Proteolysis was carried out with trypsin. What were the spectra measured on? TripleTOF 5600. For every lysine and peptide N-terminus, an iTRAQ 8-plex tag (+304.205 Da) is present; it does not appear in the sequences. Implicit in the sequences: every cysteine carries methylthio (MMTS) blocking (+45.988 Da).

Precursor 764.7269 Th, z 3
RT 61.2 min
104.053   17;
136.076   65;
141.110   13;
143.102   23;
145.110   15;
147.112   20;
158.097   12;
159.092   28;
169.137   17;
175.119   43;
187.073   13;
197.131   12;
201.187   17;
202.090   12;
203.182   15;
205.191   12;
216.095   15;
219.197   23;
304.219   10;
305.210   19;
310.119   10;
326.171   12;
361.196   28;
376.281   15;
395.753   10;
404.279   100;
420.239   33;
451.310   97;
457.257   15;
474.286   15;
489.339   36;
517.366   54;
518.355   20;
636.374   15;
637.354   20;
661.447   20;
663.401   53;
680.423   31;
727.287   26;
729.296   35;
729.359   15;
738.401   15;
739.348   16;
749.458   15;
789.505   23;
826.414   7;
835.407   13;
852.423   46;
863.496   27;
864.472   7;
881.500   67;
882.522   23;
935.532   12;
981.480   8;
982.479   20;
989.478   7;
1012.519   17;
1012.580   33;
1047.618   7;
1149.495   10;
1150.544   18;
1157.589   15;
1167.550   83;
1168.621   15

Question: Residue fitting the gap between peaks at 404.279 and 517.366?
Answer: Delta = 113.087; match: leucine or isoleucine (L/I) (residue mass 113.084).

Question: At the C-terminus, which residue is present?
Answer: That is arginine (R).

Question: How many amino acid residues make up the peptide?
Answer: It has 16 residues.

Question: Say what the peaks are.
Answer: 175.12 -> y1+ +R, 361.20 -> y2+ +W, 474.29 -> y3+ +L, 637.35 -> y4+ +Y, 738.40 -> y5+ +T, 852.42 -> y6+ +N, 981.48 -> y7+ +E, 1167.55 -> y9+ +GE, 404.28 -> b1+ +V, 517.37 -> b2+ +L, 680.42 -> b3+ +Y, 881.50 -> b5+ +SN, 457.26 -> y3-NH3+, 835.41 -> y6-NH3+, 749.46 -> b4-H2O+, 863.50 -> b5-H2O+, 864.47 -> b5-NH3+, 376.28 -> a1+, 187.07 -> GE internal, 104.05 -> M immonium, 136.08 -> Y immonium, 159.09 -> W immonium

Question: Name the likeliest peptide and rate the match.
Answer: VLYSNMLGEENTYLWR
Match confidence: confident, 99%

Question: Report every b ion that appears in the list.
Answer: b1, b2, b3 and b5.